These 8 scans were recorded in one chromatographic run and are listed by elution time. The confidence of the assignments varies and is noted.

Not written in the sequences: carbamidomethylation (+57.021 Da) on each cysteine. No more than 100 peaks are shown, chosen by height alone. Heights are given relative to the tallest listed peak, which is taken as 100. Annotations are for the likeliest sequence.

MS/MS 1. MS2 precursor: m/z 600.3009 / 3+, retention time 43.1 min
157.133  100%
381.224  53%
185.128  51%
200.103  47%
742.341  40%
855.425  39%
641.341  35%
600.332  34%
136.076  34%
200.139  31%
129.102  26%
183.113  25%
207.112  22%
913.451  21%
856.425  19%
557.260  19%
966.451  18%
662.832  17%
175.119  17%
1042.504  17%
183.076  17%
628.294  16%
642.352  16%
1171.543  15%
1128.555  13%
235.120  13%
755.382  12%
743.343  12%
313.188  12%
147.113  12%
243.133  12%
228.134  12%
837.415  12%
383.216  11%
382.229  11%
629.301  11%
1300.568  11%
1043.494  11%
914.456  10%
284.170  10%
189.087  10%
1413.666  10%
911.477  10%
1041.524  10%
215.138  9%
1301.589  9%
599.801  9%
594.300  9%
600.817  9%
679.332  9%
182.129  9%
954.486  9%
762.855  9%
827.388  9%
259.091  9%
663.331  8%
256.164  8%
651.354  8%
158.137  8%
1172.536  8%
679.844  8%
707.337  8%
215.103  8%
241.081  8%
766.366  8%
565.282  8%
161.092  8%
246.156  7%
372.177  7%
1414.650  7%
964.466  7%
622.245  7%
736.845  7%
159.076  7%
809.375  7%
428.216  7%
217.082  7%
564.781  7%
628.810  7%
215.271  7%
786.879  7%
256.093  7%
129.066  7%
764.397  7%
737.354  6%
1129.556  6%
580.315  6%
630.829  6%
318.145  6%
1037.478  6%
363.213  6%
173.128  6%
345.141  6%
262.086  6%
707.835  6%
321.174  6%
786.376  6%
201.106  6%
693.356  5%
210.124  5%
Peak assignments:
m/z 129.102: y1-18
m/z 136.076: immonium Y
m/z 147.113: y1
m/z 157.133: a2
m/z 158.137: a2 iso1
m/z 185.128: b2
m/z 256.164: b3
m/z 284.170: y2
m/z 313.188: IAQ internal
m/z 321.174: y5^2
m/z 363.213: y3-18
m/z 372.177: LEE internal
m/z 381.224: y3
m/z 382.229: y3 iso1
m/z 641.341: y5
m/z 707.337: y12^2
m/z 707.835: y12^2 iso1
m/z 762.855: y13-17^2
m/z 913.451: y8
m/z 914.456: y8 iso1
m/z 1042.504: b10
m/z 1171.543: y10
m/z 1300.568: y11
m/z 1413.666: y12
ID: AIAQLEEEGTNPYPHK selected as M+2
Reliability: near certain, 99%
Alternative assignments: n/a
Calculated monoisotopic mass: 1795.8741 Da
Intensity explained: 36%
Species: Ectocarpus siliculosus

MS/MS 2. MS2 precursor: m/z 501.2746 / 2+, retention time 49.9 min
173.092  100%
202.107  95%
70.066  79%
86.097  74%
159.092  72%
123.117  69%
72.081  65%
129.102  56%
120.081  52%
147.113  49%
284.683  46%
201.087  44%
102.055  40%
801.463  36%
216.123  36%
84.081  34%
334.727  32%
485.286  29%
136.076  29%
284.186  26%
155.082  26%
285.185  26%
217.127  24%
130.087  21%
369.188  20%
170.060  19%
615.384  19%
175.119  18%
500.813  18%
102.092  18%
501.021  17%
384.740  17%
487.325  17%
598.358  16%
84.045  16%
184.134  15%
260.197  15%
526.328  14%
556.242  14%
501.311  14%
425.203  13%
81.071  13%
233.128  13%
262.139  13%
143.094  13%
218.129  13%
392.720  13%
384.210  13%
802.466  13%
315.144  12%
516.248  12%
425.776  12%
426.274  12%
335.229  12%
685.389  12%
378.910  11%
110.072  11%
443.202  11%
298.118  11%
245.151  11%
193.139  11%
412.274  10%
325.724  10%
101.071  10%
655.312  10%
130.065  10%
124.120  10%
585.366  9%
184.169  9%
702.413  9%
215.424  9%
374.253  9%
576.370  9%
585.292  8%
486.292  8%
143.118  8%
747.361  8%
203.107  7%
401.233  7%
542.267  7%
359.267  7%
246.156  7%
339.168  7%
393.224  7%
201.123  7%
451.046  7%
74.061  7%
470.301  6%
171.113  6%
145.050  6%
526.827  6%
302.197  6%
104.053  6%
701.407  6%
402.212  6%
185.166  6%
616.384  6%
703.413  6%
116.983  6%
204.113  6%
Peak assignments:
m/z 72.081: immonium V
m/z 84.045: immonium E-18
m/z 84.081: immonium K-17
m/z 86.097: immonium L/I
m/z 101.071: immonium Q
m/z 102.055: immonium E
m/z 129.102: y1-18
m/z 130.087: y1-17
m/z 147.113: y1
m/z 159.092: immonium W
m/z 173.092: a2
m/z 201.087: b2
m/z 260.197: y2
m/z 359.267: y3
m/z 392.720: y6-17^2
m/z 393.224: y6-17^2 iso1
m/z 401.233: y6^2
m/z 443.202: WQQ internal
m/z 470.301: y4-17
m/z 487.325: y4
m/z 598.358: y5-17
m/z 615.384: y5
m/z 616.384: y5 iso1
m/z 801.463: y6
m/z 802.466: y6 iso1
ID: AEWQQVLK
Reliability: near certain, 99%
Alternative assignments: n/a
Calculated monoisotopic mass: 1000.5342 Da
Mass error: +0.5 ppm
Intensity explained: 38%
Species: Ectocarpus siliculosus
Specificity: one end was not made by the enzyme

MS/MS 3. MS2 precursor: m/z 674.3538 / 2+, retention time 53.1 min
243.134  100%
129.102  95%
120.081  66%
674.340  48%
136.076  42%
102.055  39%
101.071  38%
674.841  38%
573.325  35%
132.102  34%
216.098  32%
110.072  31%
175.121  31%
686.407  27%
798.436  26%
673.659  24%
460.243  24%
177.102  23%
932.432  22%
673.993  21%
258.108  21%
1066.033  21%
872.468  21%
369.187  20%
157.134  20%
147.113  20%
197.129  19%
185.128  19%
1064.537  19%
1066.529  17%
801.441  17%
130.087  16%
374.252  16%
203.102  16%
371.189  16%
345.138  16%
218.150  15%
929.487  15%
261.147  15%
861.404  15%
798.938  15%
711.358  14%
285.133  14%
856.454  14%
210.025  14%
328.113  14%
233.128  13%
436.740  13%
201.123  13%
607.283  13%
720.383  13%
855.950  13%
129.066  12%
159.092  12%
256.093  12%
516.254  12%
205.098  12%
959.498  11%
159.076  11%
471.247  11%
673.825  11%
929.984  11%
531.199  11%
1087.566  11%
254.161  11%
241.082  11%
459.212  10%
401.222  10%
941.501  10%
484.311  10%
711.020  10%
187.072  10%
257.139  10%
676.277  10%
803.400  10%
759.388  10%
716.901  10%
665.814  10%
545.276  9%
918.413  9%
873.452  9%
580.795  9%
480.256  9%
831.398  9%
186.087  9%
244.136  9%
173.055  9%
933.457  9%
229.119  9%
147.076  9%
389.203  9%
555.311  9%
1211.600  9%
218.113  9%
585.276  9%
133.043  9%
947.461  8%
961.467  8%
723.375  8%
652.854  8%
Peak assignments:
m/z 101.071: immonium Q
m/z 102.055: immonium E
m/z 132.102: y1
m/z 203.102: b2
m/z 243.134: y2-18
m/z 244.136: y2-18 iso1
m/z 261.147: y2
m/z 345.138: SQE internal
m/z 371.189: y3-18
m/z 389.203: y3
m/z 401.222: b7^2
m/z 436.740: b8^2
m/z 459.212: y4-17
m/z 460.243: b4
m/z 471.247: b9-18^2
m/z 480.256: b9^2
m/z 484.311: KEII internal
m/z 555.311: b5-18
m/z 573.325: b5
m/z 686.407: b6
m/z 801.441: b7
m/z 872.468: b8
m/z 941.501: b9-18
m/z 959.498: b9
m/z 1087.566: b10
ID: TTKEIIDASQEL
Reliability: near certain, 99%
Alternative assignments: n/a
Calculated monoisotopic mass: 1346.6929 Da
Mass error: +0.1 ppm
Intensity explained: 29%
Species: Ectocarpus siliculosus
Specificity: one end was not made by the enzyme

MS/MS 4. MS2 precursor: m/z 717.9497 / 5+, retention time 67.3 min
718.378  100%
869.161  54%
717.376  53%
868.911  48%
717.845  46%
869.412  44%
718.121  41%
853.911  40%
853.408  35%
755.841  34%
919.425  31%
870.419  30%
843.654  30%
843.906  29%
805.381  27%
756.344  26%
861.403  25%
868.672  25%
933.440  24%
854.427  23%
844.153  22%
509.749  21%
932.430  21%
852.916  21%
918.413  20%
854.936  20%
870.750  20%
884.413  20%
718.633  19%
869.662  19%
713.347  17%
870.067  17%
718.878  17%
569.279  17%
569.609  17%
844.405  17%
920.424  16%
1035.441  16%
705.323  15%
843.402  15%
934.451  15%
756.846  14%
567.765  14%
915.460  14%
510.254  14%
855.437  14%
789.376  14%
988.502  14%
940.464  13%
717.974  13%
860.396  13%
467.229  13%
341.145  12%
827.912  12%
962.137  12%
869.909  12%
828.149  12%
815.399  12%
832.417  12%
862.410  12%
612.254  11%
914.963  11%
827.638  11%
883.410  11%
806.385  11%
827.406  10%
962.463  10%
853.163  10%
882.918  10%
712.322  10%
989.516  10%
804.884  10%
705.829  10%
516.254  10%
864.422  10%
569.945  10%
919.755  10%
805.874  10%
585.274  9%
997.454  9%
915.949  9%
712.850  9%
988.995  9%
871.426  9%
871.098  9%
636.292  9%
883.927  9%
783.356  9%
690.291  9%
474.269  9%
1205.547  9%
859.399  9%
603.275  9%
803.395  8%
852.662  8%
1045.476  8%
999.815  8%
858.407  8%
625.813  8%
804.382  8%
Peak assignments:
m/z 474.269: y4
m/z 509.749: y9^2
m/z 510.254: y9^2 iso1
m/z 705.323: y12^2
m/z 705.829: y12^2 iso1
m/z 755.841: y13^2
m/z 756.344: y13^2 iso1
m/z 756.846: y13^2 iso2
m/z 805.381: y14^2
m/z 914.963: b16^2
m/z 915.460: b16^2 iso1
m/z 988.502: b17^2
m/z 988.995: b17^2 iso1
ID: ITDMQLKM(+15.99)PERPPAFGFVTFEDSRDADEAVR selected as M+1
Reliability: toss-up, 60%
Alternative assignments: ITDM(+15.99)QLKMPERPPAFGFVTFEDSRDADEAVR selected as M+1 [long shot, 30%]
Positional isomers that this scan does not fully resolve.
Species: Ectocarpus siliculosus

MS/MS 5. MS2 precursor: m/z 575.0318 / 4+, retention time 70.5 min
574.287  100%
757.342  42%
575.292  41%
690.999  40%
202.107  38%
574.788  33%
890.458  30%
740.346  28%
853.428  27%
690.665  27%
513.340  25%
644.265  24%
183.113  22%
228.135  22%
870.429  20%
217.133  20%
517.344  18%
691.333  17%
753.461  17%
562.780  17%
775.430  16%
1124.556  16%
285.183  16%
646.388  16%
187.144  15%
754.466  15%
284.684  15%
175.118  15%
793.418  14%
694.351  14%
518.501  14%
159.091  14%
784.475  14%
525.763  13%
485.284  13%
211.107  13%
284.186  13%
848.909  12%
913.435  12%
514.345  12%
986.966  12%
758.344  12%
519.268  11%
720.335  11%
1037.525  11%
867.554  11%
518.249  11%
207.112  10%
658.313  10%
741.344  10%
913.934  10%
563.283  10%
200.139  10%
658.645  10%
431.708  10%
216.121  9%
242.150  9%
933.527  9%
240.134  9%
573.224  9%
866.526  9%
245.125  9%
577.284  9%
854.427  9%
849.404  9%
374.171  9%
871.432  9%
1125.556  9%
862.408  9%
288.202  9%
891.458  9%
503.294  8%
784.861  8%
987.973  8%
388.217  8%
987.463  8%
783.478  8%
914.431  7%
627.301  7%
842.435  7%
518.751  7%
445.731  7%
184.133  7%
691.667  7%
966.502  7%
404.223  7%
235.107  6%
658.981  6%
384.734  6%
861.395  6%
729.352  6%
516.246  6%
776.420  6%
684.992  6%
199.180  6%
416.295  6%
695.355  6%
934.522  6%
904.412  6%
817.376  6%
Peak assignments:
m/z 159.091: immonium W
m/z 175.118: y1
m/z 200.139: a2
m/z 211.107: b2-17
m/z 228.135: b2
m/z 288.202: y2
m/z 374.171: PFE internal
m/z 388.217: y6^2
m/z 416.295: y3
m/z 445.731: y7^2
m/z 517.344: y4
m/z 518.249: y16^4
m/z 518.501: y16^4 iso1
m/z 518.751: y16^4 iso2
m/z 519.268: y8^2
m/z 562.780: y9^2
m/z 563.283: y9^2 iso1
m/z 627.301: y10^2
m/z 646.388: y5
m/z 658.313: y15^3
m/z 658.645: y15^3 iso1
m/z 658.981: y15^3 iso2
m/z 690.665: y16^3
m/z 690.999: y16^3 iso1
m/z 691.333: y16^3 iso2
m/z 691.667: y16^3 iso3
m/z 720.335: y11^2
m/z 775.430: y6
m/z 784.861: y12^2
m/z 848.909: y13^2
m/z 849.404: y13^2 iso1
m/z 890.458: y7
m/z 891.458: y7 iso1
m/z 913.435: y14^2
m/z 913.934: y14^2 iso1
m/z 914.431: y14^2 iso2
m/z 986.966: y15^2
m/z 987.463: y15^2 iso1
m/z 987.973: y15^2 iso2
m/z 1037.525: y8
m/z 1124.556: y9
m/z 1125.556: y9 iso1
ID: INPFEKQ(+0.98)WESFDEETKLR
Reliability: near certain, 98%
Alternative assignments: n/a
Calculated monoisotopic mass: 2296.1012 Da
Mass error: -1.3 ppm
Intensity explained: 38%
Species: Ectocarpus siliculosus

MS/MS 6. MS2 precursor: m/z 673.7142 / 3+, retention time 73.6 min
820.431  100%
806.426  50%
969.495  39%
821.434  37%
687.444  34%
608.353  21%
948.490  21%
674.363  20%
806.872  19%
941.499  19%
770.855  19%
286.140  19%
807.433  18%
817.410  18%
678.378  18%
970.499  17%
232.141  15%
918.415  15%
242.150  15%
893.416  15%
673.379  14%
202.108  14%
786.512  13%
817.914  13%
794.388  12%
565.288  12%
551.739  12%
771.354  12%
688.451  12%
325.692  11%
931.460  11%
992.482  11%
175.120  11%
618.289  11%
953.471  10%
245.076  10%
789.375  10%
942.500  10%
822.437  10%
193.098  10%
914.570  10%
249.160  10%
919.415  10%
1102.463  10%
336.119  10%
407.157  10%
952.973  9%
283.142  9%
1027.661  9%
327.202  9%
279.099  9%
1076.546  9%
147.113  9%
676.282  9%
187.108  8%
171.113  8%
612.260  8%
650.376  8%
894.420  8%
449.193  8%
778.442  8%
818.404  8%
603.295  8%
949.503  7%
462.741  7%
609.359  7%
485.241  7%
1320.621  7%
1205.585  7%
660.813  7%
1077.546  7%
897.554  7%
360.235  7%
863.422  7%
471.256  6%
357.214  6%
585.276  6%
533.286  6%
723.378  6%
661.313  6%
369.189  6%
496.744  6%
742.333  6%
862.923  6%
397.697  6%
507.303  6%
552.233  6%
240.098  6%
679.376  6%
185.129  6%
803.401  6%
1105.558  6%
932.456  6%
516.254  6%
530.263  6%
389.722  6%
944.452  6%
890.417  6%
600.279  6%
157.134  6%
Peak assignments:
m/z 147.113: y1
m/z 283.142: b3
m/z 600.279: b6-18
m/z 618.289: b6
m/z 687.444: y6
m/z 688.451: y6 iso1
m/z 786.512: y7
m/z 893.416: b8
m/z 894.420: b8 iso1
m/z 897.554: y8-17
m/z 914.570: y8
m/z 992.482: b9
m/z 1027.661: y9
m/z 1105.558: b10
ID: PGQTSFFQVLQVPTKITK
Reliability: very likely, 90%
Alternative assignments: n/a
Calculated monoisotopic mass: 2018.1201 Da
Mass error: +0.4 ppm
Intensity explained: 13%
Species: Ectocarpus siliculosus
Specificity: one end was not made by the enzyme

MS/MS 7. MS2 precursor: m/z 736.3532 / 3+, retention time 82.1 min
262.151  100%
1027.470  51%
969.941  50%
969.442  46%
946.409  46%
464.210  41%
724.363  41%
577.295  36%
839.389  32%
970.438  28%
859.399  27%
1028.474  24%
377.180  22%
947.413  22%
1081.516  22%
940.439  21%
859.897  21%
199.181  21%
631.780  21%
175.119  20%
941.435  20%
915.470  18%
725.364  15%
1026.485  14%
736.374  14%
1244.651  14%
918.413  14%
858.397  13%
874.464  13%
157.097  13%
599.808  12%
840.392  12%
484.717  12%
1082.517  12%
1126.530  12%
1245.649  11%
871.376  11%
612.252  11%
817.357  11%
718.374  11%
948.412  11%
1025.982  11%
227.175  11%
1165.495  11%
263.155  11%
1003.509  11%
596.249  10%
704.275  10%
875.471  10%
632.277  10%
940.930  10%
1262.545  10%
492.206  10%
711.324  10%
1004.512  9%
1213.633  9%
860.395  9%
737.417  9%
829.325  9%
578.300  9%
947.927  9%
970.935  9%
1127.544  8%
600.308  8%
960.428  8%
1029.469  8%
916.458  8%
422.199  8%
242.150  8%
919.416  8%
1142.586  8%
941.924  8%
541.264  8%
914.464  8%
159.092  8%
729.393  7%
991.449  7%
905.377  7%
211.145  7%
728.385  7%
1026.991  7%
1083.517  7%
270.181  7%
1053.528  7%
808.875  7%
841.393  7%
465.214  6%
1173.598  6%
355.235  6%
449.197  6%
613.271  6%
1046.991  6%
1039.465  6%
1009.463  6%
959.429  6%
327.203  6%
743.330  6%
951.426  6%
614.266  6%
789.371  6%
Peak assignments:
m/z 157.097: b2
m/z 175.119: y1
m/z 211.145: PL internal
m/z 262.151: y2
m/z 263.155: y2 iso1
m/z 270.181: b3
m/z 327.203: b4
m/z 377.180: y3
m/z 464.210: y4
m/z 465.214: y4 iso1
m/z 577.295: y5
m/z 578.300: y5 iso1
m/z 724.363: y6
m/z 725.364: y6 iso1
m/z 808.875: y14^2
m/z 839.389: y7
m/z 840.392: y7 iso1
m/z 841.393: y7 iso2
m/z 859.399: y15^2
m/z 859.897: y15^2 iso1
m/z 860.395: y15^2 iso2
m/z 871.376: b8
m/z 940.439: y8
m/z 941.435: y8 iso1
m/z 960.428: y17-18^2
m/z 969.442: y17^2
m/z 969.941: y17^2 iso1
m/z 970.438: y17^2 iso2
m/z 970.935: y17^2 iso3
m/z 1009.463: y9-18
m/z 1025.982: y18^2
m/z 1026.485: y18^2 iso1
m/z 1026.991: y18^2 iso2
m/z 1027.470: y9
m/z 1028.474: y9 iso1
m/z 1029.469: y9 iso2
m/z 1053.528: a10
m/z 1081.516: b10
m/z 1082.517: b10 iso1
m/z 1083.517: b10 iso2
m/z 1126.530: y10
ID: GVIGYTEEPLVSTDFISDSR + a sodium ion in place of a proton (+21.982 Da) (site open)
Reliability: very likely, 90%
Alternative assignments: n/a
Species: Ectocarpus siliculosus

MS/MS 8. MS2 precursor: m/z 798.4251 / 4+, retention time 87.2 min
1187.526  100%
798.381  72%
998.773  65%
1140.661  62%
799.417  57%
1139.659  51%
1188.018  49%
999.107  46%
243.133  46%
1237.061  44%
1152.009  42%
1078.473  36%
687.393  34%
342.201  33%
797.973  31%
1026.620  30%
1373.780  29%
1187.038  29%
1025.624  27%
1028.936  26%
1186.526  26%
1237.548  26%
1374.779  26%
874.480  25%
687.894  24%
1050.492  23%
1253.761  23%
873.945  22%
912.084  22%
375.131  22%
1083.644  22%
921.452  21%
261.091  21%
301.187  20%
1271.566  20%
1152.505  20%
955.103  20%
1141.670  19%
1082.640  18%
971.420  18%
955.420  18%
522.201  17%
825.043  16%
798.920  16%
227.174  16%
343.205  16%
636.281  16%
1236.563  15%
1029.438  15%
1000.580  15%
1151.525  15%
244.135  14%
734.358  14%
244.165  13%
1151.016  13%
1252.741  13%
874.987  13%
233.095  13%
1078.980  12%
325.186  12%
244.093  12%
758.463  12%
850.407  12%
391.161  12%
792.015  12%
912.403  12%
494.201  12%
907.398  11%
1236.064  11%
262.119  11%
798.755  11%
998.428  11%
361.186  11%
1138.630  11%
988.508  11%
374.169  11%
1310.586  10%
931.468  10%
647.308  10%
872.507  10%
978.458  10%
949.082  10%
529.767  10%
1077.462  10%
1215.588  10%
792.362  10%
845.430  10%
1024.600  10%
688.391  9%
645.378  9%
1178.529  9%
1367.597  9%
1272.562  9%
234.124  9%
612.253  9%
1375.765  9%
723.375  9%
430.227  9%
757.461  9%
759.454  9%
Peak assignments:
m/z 687.393: y11^2
m/z 687.894: y11^2 iso1
m/z 688.391: y11^2 iso2
m/z 872.507: y7
m/z 931.468: y15^2
m/z 1000.580: y8
m/z 1373.780: y11
m/z 1374.779: y11 iso1
ID: KTPLPDHIQ(+0.98)AVQDPFEPYLQDIIKEVR
Reliability: long shot, 15%
Alternative assignments: KTPLPDHIQAVQ(+0.98)DPFEPYLQDIIKEVR [long shot, 15%]; another sequence or form [likely, 70%]
Positional isomers that this scan does not fully resolve.

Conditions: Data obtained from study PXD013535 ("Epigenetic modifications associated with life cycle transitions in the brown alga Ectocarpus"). The specimen is from Ectocarpus siliculosus. The study surveys histone post-translational modifications in the brown alga Ectocarpus by mass spectrometry of gel-purified histones. It combines this census with ChIP-seq and RNA-seq of sporophyte and gametophyte generations to relate histone marks to generation-biased gene expression. The deposited runs are identification runs. Sample details: strain: Ec32; material: histones from isolated nuclei; extract: acid-extracted histones, SDS-PAGE gel band, protease digest. Digestion protease: trypsin. Fragmentation: HCD; instrument: Q Exactive HF-X.